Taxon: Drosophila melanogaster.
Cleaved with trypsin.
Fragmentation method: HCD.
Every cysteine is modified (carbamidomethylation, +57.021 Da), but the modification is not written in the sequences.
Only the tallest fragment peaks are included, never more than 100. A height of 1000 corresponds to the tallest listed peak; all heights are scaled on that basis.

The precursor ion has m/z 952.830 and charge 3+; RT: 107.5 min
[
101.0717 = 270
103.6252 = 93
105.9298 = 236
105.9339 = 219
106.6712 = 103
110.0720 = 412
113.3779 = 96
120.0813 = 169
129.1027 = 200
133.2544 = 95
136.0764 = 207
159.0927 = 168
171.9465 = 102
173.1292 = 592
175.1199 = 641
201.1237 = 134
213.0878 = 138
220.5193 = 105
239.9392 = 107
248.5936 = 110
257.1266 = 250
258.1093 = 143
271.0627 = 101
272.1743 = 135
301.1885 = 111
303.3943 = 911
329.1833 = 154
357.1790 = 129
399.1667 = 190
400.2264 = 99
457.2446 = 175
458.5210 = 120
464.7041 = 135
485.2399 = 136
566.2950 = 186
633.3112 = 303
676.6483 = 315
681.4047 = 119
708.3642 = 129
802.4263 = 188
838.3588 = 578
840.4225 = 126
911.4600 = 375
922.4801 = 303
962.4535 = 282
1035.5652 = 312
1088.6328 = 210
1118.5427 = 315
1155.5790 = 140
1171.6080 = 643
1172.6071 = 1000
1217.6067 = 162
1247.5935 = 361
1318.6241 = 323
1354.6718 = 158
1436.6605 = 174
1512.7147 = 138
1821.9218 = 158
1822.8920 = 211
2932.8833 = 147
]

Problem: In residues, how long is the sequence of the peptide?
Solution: The peptide is 25 residues long.

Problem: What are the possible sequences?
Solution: SIQQQSLHIPVLGHAEGVCHVYIDR
Certainty: 0.99

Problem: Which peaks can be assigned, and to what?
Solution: 101.0717 [immonium Q], 110.0720 [immonium H], 136.0764 [immonium Y], 173.1292 [a2], 175.1199 [y1], 201.1237 [b2], 258.1093 [int AEG], 301.1885 [a3], 329.1833 [b3], 357.1790 [int AEGV], 457.2446 [b4], 566.2950 [y4], 802.4263 [y6], 911.4600 [y16++], 922.4801 [b8], 962.4535 [y7], 1035.5652 [b9], 1118.5427 [y9], 1247.5935 [y10], 1318.6241 [y11], 1512.7147 [y13], 1821.9218 [y16]